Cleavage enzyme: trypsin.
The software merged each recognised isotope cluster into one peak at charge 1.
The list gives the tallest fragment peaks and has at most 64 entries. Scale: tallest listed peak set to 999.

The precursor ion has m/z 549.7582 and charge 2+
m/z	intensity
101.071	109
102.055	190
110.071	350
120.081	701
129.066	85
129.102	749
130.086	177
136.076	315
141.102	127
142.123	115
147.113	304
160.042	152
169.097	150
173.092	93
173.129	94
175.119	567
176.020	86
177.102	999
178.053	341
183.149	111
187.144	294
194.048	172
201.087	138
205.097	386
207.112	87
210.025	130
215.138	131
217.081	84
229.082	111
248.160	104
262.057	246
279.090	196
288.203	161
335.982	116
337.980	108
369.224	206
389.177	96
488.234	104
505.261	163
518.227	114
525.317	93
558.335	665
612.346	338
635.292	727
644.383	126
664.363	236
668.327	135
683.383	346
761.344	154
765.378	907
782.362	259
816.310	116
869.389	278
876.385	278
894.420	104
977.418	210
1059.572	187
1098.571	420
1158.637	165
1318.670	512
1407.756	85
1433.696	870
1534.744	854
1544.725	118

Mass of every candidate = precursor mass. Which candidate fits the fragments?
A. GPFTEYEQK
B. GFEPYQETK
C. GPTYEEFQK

Option B. Series b and y, matched ions: 1 for A, 7 for B and 1 for C.

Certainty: secure, 99%
Fragment ions:
101.071 → imm. Q
102.055 → imm. E
120.081 → imm. F
129.102 → y1-H2O
130.086 → y1-NH3
136.076 → imm. Y
147.113 → y1
177.102 → a2
205.097 → b2
248.160 → y2
488.234 → y4-NH3
505.261 → y4
518.227 → EPYQ internal
668.327 → y5
765.378 → y6
894.420 → y7